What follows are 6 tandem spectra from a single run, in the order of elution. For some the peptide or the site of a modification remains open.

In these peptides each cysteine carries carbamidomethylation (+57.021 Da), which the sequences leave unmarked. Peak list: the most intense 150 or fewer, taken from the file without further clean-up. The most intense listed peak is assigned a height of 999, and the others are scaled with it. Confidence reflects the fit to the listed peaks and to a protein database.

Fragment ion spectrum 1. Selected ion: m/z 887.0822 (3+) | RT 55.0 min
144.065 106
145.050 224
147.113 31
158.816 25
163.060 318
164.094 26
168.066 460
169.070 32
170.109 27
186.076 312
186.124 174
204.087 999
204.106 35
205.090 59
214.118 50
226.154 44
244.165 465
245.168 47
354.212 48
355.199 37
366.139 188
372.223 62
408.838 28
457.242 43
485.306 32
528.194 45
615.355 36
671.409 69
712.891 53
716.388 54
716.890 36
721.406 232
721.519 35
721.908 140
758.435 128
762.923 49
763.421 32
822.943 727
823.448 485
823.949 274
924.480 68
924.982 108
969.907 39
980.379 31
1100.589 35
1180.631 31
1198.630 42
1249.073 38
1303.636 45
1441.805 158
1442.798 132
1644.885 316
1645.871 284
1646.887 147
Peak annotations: y1 147.113 | y2 244.165 | y3 372.223 | y4 485.306 | y6 671.409 | y7 758.435 | y10 1100.589 | b2 214.118 | b4 457.242 | b11 1198.630 | y2-H2O 226.154 | y3-H2O 354.212 | y3-NH3 355.199 | b11-H2O 1180.631 | a2 186.124 | oxonium HexNAc fragment 144.065 | oxonium HexNAc-2H2O 168.066 | oxonium HexNAc-H2O 186.076 | oxonium HexNAc 204.087 | oxonium HexHexNAc 366.139 | oxonium Hex2HexNAc 528.194 | Y0(2+) 721.406 | Y1(2+) 822.943 | Y2(2+) 924.480 | Y0 1441.805 | Y1 1644.885 | oxonium HexNAc-2H2O 13C 169.070 | oxonium HexNAc 13C 205.090 | y2 13C 245.168 | Y0(2+) 13C 721.908 | Y1(2+) 13C 823.448 | Y1(2+) 13C2 823.949 | Y2(2+) 13C 924.982 | Y0 13C 1442.798
Interpretation: NVKDN(HexNAc2Hex5)LSSVLQPK isolated at M+1 (prob. 90%)
PTMs: an N-glycan of composition HexNAc2Hex5 on N5; Molecular formula: C108H184N20O56; Calculated mass: 2657.2165 Da; Intensity explained: 80%

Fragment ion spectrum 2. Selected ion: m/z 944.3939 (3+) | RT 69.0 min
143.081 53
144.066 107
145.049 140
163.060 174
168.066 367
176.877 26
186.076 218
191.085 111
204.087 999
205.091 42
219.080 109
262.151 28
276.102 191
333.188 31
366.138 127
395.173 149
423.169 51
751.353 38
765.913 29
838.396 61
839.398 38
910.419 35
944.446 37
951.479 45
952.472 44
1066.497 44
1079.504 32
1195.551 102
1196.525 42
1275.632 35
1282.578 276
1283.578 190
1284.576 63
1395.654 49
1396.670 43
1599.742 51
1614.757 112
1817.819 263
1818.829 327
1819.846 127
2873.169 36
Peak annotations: y2 262.151 | y3 333.188 | y10 1079.504 | b2 219.080 | b3 276.102 | b4 423.169 | b12 1282.578 | a2 191.085 | a4 395.173 | oxonium HexNAc fragment 144.066 | oxonium HexNAc-2H2O 168.066 | oxonium HexNAc-H2O 186.076 | oxonium HexNAc 204.087 | oxonium HexHexNAc 366.138 | Y0 1614.757 | Y1 1817.819 | oxonium HexNAc 13C 205.091 | b12 13C 1283.578 | b12 13C2 1284.576 | Y1 13C 1818.829 | Y1 13C2 1819.846
Interpretation: SMGFISEDLSTN(HexNAc2Hex5)ASR (prob. 90%)
PTMs: an N-glycan of composition HexNAc2Hex5 on N12; Molecular formula: C112H183N21O61S; Calculated mass: 2830.1584 Da; Intensity explained: 78%; Organism: Equus caballus

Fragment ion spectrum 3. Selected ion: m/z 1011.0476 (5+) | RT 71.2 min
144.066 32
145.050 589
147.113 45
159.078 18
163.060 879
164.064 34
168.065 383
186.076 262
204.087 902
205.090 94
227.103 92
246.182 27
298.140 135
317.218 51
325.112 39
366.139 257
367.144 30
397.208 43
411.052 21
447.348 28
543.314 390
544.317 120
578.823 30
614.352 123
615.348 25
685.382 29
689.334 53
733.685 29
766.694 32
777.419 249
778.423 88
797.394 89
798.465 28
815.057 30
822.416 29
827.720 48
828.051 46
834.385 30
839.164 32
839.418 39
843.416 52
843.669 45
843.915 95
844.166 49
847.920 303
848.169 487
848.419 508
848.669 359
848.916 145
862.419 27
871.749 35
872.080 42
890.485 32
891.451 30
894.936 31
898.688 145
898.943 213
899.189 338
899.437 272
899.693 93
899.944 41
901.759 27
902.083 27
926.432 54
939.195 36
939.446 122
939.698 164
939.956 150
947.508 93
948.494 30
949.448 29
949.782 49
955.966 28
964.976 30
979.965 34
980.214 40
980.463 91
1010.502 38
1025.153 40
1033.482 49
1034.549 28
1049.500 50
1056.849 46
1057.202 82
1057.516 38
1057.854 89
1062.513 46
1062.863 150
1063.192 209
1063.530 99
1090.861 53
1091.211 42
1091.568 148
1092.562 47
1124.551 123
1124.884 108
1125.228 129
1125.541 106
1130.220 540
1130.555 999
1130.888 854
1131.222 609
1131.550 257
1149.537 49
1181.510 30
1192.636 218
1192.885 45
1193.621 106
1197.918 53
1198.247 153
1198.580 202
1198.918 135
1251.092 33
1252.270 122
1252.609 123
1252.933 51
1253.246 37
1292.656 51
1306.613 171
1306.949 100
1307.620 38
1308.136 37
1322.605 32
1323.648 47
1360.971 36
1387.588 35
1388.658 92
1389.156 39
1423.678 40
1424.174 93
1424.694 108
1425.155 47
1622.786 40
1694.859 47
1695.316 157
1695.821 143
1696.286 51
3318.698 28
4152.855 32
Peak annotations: y1 147.113 | y3 317.218 | y5 543.314 | y6 614.352 | y7 777.419 | y8 890.485 | y9 947.508 | y10 1034.549 | y11 1091.568 | y12 1192.636 | y13 1323.648 | y24(2+) 1251.092 | b6 685.382 | b7 798.465 | y13-NH3 1306.613 | oxonium HexNAc fragment 144.066 | oxonium HexNAc-2H2O 168.065 | oxonium HexNAc-H2O 186.076 | oxonium HexNAc 204.087 | oxonium HexHexNAc 366.139 | Y1(4+) 847.920 | Y2(4+) 898.688 | Y3(4+) 939.195 | Y0(3+) 1062.513 | Y1(3+) 1130.220 | Y2(3+) 1197.918 | Y1(2+) 1694.859 | internal APE 298.140 | internal PEAV 397.208 | oxonium HexNAc 13C 205.090 | oxonium HexHexNAc 13C 367.144 | y5 13C 544.317 | y7 13C 778.423 | Y1(4+) 13C 848.169 | Y1(4+) 13C2 848.419 | Y1(4+) 13C3 848.669 | Y2(4+) 13C 898.943 | Y2(4+) 13C2 899.189 | Y2(4+) 13C3 899.437 | Y3(4+) 13C 939.446 | Y3(4+) 13C2 939.698 | Y3(4+) 13C3 939.956 | y11 13C 1092.562 | Y1(3+) 13C 1130.555 | Y1(3+) 13C2 1130.888 | Y1(3+) 13C3 1131.222 | Y2(3+) 13C 1198.247 | Y2(3+) 13C2 1198.580 | Y2(3+) 13C3 1198.918 | y13-NH3 13C 1307.620
Interpretation: AMRVNLLAANTHN(HexNAc2Hex9)TSMHMTGSGIYAPEAVK isolated at M+1 (prob. 90%)
PTMs: an N-glycan of composition HexNAc2Hex9 on N13; Molecular formula: C205H337N43O97S3; Calculated mass: 5049.1922 Da; Intensity explained: 62%; Organism: Equus caballus

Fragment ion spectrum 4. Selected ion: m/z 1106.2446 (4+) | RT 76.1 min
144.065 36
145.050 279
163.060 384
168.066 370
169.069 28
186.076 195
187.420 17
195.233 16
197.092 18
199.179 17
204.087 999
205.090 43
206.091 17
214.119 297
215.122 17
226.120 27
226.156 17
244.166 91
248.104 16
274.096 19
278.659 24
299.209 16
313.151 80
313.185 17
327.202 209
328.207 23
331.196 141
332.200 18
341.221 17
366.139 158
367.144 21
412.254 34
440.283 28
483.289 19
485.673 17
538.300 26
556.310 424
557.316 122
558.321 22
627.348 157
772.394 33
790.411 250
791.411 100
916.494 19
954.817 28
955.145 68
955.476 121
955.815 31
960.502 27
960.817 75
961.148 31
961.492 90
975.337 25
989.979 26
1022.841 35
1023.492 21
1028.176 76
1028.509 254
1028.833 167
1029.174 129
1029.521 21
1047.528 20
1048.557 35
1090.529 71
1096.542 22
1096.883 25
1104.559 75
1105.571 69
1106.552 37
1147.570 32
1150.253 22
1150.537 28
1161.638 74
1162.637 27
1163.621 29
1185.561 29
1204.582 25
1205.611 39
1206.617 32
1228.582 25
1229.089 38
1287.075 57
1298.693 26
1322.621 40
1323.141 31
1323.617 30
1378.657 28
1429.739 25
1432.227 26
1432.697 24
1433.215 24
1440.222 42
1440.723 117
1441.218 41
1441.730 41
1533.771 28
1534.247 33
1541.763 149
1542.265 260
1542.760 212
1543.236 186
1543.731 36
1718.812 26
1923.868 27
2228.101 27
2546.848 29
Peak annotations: y2 244.166 | y3 331.196 | y5 556.310 | y5(2+) 278.659 | y6 627.348 | y7 790.411 | y9 960.502 | y10 1047.528 | y11 1104.559 | y12 1205.611 | y16 1718.812 | b2 214.119 | b3 327.202 | b4 440.283 | b10 1048.557 | b11 1161.638 | b12 1298.693 | b13 1429.739 | b14(2+) 772.394 | y2-H2O 226.156 | y3-H2O 313.185 | y5-H2O 538.300 | y14-H2O 1432.697 | b2-NH3 197.092 | b9-H2O 916.494 | a3 299.209 | oxonium HexNAc fragment 144.065 | oxonium HexNAc-2H2O 168.066 | oxonium HexNAc-H2O 186.076 | oxonium HexNAc 204.087 | oxonium HexHexNAc 366.139 | Y1(3+) 1028.176 | Y0(2+) 1440.222 | Y1(2+) 1541.763 | internal PQ 226.120 | internal PQS 313.151 | internal NLL 341.221 | internal NLLA 412.254 | oxonium HexNAc-2H2O 13C 169.069 | oxonium HexNAc 13C 205.090 | b2 13C 215.122 | b3 13C 328.207 | y3 13C 332.200 | oxonium HexHexNAc 13C 367.144 | y5 13C 557.316 | y5 13C2 558.321 | y7 13C 791.411 | Y1(3+) 13C 1028.509 | y11 13C 1105.571 | b11 13C 1162.637 | y12 13C 1206.617 | Y0(2+) 13C 1440.723 | Y0(2+) 13C2 1441.218 | Y0(2+) 13C3 1441.730 | Y1(2+) 13C 1542.265 | Y1(2+) 13C2 1542.760
Interpretation: VNLLAANTHNIHMN(HexNAc2Hex7)MTGSGIYAPQSPK isolated at M+2 (prob. 90%)
PTMs: an N-glycan of composition HexNAc2Hex7 on N14; Molecular formula: C182H295N39O83S2; Calculated mass: 4418.9503 Da; Intensity explained: 69%; Organism: Equus caballus

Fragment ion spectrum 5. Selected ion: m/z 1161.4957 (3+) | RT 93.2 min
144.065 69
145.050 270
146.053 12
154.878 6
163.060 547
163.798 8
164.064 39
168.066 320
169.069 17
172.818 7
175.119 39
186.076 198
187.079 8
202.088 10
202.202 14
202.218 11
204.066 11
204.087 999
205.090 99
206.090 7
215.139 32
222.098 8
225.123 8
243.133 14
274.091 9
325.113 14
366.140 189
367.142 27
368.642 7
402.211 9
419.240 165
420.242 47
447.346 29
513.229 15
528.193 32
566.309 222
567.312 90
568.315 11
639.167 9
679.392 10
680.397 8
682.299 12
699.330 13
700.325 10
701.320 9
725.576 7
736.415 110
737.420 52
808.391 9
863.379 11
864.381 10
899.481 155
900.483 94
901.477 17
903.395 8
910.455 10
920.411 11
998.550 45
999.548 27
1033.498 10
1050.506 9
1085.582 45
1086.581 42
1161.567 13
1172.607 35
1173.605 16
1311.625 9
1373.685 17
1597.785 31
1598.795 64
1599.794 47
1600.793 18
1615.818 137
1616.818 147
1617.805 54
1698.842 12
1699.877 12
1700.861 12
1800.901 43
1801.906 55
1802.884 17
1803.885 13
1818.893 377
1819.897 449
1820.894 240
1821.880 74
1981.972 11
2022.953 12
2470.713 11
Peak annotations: y1 175.119 | y3 419.240 | y4 566.309 | y5 679.392 | y6 736.415 | y7 899.481 | y8 998.550 | y9 1085.582 | y10 1172.607 | y12 1373.685 | b2 243.133 | b5-H2O 513.229 | b7-H2O 699.330 | b8-NH3 863.379 | a2 215.139 | oxonium HexNAc fragment 144.065 | oxonium HexNAc-2H2O 168.066 | oxonium HexNAc-H2O 186.076 | oxonium HexNAc 204.087 | oxonium HexHexNAc 366.140 | oxonium Hex2HexNAc 528.193 | Y0 1615.818 | Y1 1818.893 | oxonium HexNAc-2H2O 13C 169.069 | oxonium HexNAc-H2O 13C 187.079 | oxonium HexNAc 13C 205.090 | oxonium HexHexNAc 13C 367.142 | y3 13C 420.242 | y4 13C 567.312 | y4 13C2 568.315 | y5 13C 680.397 | y6 13C 737.420 | b8-NH3 13C 864.381 | y7 13C 900.483 | y8 13C 999.548 | y9 13C 1086.581 | y10 13C 1173.605 | Y0 13C 1616.818 | Y1 13C 1819.897 | Y1 13C2 1820.894
Interpretation: ELSN(HexNAc2Hex9)SSVYGIFPFR isolated at M+2 (prob. 90%)
PTMs: an N-glycan of composition HexNAc2Hex9 on N4; Molecular formula: C145H226N20O77; Calculated mass: 3479.4384 Da; Intensity explained: 74%; Organism: Equus caballus

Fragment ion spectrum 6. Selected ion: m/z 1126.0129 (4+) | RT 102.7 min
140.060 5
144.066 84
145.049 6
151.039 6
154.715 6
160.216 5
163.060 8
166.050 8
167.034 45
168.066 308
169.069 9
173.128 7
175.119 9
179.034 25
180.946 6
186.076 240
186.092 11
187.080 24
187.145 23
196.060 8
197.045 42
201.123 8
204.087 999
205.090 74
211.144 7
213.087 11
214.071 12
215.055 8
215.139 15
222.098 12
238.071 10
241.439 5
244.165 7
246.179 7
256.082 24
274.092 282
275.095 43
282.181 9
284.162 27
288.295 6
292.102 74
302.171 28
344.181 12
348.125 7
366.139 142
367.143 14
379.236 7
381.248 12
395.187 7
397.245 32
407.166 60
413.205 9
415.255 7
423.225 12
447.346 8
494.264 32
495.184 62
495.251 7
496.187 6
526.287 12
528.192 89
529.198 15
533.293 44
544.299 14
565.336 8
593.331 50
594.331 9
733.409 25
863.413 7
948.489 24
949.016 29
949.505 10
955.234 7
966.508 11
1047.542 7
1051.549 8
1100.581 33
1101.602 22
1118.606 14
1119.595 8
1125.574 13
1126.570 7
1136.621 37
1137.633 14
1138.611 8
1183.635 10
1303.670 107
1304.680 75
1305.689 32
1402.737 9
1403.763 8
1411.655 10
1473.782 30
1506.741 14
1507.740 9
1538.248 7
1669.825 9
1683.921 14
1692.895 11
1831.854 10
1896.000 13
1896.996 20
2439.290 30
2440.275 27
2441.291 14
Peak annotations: none
Interpretation: unidentified

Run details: The sample originates from Equus caballus. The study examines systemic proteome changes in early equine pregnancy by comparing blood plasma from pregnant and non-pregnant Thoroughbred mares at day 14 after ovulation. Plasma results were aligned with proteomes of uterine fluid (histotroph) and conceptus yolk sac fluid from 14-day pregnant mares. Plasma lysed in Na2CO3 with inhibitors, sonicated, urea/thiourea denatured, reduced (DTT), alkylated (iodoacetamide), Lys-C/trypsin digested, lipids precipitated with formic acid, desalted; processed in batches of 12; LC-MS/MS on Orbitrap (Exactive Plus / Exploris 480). Enzyme used for proteolysis: trypsin. Fragmentation method: HCD.